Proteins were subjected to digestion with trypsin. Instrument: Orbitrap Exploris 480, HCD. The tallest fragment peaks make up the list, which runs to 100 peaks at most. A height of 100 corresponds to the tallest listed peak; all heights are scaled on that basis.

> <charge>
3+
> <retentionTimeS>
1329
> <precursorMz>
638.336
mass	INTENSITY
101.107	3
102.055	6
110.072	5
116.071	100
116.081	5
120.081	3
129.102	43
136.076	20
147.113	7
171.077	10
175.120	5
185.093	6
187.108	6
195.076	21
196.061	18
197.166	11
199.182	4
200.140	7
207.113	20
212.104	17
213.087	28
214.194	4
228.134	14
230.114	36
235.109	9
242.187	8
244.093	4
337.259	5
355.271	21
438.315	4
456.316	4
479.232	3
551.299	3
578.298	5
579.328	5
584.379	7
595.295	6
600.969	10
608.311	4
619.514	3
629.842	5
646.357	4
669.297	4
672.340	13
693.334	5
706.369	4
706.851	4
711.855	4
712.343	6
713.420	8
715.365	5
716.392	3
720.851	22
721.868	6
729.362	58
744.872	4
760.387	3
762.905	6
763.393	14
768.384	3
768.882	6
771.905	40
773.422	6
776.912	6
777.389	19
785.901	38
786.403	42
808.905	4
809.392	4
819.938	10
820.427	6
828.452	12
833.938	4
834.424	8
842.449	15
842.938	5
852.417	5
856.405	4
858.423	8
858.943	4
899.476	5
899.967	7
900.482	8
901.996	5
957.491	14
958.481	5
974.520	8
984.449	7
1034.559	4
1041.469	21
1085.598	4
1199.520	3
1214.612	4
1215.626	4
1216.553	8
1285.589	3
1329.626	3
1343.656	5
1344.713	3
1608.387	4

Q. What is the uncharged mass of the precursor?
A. 1911.986 Da, found by subtracting 1.00728 from the m/z and multiplying the difference by 3.

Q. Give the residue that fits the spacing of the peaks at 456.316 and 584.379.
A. Spacing 128.063 -> glutamine (Q), residue mass 128.059.

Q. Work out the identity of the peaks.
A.
y(1) 116.07
y(2) 230.11
y(11) 1329.63
b(2) 242.19
b(3) 355.27
b(4) 456.32
b(5) 584.38
b(6) 713.42
b(7) 842.45
b(8) 957.49
b(9) 1085.60
b(10) 1214.61
b(11) 1343.66
b(11)(2+) 672.34
b(12)(2+) 729.36
b(13)(2+) 785.90
b(15)(2+) 899.48
y(2)-H2O 212.10
y(2)-NH3 213.09
b(3)-H2O 337.26
b(4)-H2O 438.32
b(12)-NH3(2+) 720.85
b(13)-NH3(2+) 777.39
b(14)-NH3(2+) 833.94
a(1) 101.11
a(2) 214.19
internal NI-CO 200.14
internal NI 228.13
internal EN 244.09
imm(E) 102.06
b(13)(2+) 13C 786.40

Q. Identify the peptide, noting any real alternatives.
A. KIITQEEDKEENIINP, probability 99%
Another precursor seems to contribute: AYGGAYDVMNSK (2+), giving y(1) 147.11, b(2) 235.11, y(4) 479.23, y(5) 578.30, y(9) 984.45, y(10) 1041.47